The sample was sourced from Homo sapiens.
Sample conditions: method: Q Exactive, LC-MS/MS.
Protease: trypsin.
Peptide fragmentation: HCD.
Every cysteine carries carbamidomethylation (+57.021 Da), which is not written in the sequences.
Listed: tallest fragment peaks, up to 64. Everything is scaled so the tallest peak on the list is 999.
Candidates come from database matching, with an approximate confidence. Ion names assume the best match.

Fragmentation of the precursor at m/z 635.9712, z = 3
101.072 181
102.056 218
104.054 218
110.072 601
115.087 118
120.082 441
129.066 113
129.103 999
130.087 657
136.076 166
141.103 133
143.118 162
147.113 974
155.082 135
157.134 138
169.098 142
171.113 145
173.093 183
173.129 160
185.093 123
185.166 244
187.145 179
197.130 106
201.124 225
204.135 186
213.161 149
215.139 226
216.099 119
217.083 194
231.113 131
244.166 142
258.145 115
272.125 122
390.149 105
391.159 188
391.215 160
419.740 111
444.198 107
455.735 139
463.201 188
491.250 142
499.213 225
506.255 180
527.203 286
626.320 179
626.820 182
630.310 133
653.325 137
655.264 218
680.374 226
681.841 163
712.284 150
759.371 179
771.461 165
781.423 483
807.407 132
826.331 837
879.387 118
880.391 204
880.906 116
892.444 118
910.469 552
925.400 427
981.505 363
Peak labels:
- imm Q, 101.072
- imm E, 102.056
- imm M, 104.054
- imm H, 110.072
- imm F, 120.082
- y1-H2O, 129.103
- y1-NH3, 130.087
- internal-VA-CO, 143.118
- y1, 147.113
- internal-VA, 171.113
- a2, 231.113
- y2-H2O, 258.145
- b3, 390.149
- y6++, 391.215
- y7++, 455.735
- b8++, 463.201
- y8++, 491.250
- a4, 499.213
- y13+++, 506.255
- b4, 527.203
- y11++, 626.320
- y11++ M+1, 626.820
- b5, 655.264
- y5, 680.374
- y12-NH3++, 681.841
- b6, 712.284
- y6, 781.423
- b7, 826.331
- b15++, 880.391
- y7-H2O, 892.444
- y7, 910.469
- b8, 925.400
- y8, 981.505
Suggested sequence: [Gln->pyro-Glu]-QFMHQGNVAETTRFEK
Assignment confidence: very high, 99%
Also possible: none
Modified residues: cyclisation to pyroglutamate on the N-terminus
Formula: C83H124N24O26S
Explained intensity: 69%
Cleavages seen: 10 of 15
Measured neutral mass: 1904.892 Da